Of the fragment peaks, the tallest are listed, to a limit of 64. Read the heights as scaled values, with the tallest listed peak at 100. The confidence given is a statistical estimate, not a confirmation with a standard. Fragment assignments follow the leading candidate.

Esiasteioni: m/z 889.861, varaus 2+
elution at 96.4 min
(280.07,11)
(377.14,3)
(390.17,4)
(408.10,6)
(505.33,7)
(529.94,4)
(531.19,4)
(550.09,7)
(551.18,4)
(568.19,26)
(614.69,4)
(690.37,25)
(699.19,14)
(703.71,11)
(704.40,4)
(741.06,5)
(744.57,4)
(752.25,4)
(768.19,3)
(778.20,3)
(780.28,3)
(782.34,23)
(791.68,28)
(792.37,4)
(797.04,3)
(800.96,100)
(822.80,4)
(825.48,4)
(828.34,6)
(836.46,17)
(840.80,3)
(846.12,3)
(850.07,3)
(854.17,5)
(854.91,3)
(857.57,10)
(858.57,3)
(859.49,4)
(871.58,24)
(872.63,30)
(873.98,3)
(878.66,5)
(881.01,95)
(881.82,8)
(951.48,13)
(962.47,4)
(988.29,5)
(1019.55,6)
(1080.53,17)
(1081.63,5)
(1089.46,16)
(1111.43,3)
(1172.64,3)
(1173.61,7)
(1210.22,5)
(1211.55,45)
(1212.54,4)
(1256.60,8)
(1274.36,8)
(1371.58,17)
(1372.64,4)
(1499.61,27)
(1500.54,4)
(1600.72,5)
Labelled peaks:
y(2) 280.07
y(3) 408.10
y(4) 568.19
y(5) 699.19
y(6) 828.34
y(7) 988.29
y(8) 1089.46
y(10) 1274.36
b(1) 377.14
b(2) 505.33
b(4) 690.37
b(6) 951.48
b(7) 1080.53
b(8) 1211.55
b(9) 1371.58
b(10) 1499.61
b(11) 1600.72
y(3)-H2O 390.17
y(4)-H2O 550.09
parent-H2O^2+ 881.01
b(7) 13C 1081.63
b(8) 13C 1212.54
b(9) 13C 1372.64
b(10) 13C 1500.54
Interpretation: (tmt)-FQGQTC(cam)EMC(cam)QTC(cam) (confident, 99%)
Modified residues: a TMT 6/10/11-plex tag on the N-terminus, carbamidomethylation on C6, carbamidomethylation on C9 and carbamidomethylation on C12
Molecular formula: C67[13C]4H112N19[15N]O25S4
Calculated mass: 1777.7095 Da
Intensity explained: 50%
Cleavages seen: 10 of 11
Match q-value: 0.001
Source protein: Integrin beta-1 (ITGB1, P05556)
Protein's organism: Homo sapiens
Peptide ends: one end was not made by the enzyme

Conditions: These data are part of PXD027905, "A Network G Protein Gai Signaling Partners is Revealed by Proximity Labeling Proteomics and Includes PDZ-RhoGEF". The origin of the sample is Homo sapiens. The proteins underwent trypsin digestion. Spectra were acquired by CID fragmentation; the instrument was Orbitrap Fusion. Expect fragment mass errors of up to 0.5 m/z.